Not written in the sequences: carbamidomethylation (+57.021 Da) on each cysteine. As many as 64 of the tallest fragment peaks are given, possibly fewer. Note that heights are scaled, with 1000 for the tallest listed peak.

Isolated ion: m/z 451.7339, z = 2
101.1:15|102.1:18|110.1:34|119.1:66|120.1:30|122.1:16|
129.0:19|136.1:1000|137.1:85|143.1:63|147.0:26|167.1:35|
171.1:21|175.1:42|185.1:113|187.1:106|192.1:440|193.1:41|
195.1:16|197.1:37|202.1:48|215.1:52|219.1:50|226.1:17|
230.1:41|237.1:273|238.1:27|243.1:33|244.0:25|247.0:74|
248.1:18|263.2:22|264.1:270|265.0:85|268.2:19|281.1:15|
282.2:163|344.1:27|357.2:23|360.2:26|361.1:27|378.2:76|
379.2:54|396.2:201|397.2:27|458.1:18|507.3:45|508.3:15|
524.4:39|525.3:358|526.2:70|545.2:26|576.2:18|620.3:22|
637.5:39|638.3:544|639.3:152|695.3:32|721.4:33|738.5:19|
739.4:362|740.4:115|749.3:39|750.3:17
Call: YTIENPR[Label:13C(6)15N(4)]
Confidence: 99%
PTMs: a heavy SILAC label on R7
Monoisotopic mass: 901.4533 Da
Error: -0.1 ppm
Share of listed intensity explained: 49%
Protein: Staphylococcal nuclease domain-containing protein 1 (SND1, Q7KZF4)
Location: 178-184
Protein's organism: Homo sapiens
Precursor neutral mass: 901.453 Da
Order taken from the database: none
Ions assigned:
167.1 → y1-H2O
185.1 → y1
237.1 → a2
247.0 → b2-H2O
263.2 → y4(2+)
264.1 → y2-H2O
282.2 → y2
360.2 → b3-H2O
396.2 → y3
397.2 → y3 M+1
525.3 → y4
526.2 → y4 M+1
620.3 → y5-H2O
638.3 → y5
639.3 → y5 M+1
721.4 → y6-H2O
739.4 → y6
740.4 → y6 M+1

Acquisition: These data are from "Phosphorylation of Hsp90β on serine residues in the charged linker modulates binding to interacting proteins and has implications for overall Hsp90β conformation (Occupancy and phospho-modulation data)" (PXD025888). The sample was obtained from Homo sapiens. These spectra were measured on Orbitrap Fusion. Fragment masses are of low resolution, good to about 0.5 m/z.